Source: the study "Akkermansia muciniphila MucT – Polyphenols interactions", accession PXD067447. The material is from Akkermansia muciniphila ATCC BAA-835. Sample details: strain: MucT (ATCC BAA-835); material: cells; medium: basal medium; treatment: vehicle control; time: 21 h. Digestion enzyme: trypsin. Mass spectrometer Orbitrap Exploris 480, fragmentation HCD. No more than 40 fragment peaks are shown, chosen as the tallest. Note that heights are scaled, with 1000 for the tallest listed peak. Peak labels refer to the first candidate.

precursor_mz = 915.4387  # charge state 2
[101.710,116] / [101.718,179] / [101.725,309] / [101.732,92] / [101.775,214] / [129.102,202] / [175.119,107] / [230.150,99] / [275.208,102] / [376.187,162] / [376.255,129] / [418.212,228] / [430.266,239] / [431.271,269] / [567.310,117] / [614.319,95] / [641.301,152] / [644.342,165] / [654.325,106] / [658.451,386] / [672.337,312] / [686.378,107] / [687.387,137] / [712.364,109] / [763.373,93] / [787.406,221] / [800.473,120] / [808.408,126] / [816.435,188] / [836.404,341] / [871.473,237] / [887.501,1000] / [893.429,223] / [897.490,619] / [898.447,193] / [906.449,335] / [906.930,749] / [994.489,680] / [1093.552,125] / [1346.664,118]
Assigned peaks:
mz,ion
175.119,y1
614.319,b5
763.373,y7
906.449,precursor-H2O++
906.930,precursor-NH3++
Proposed peptide: TQIRDVCNHPAFEGSR, probability 0.60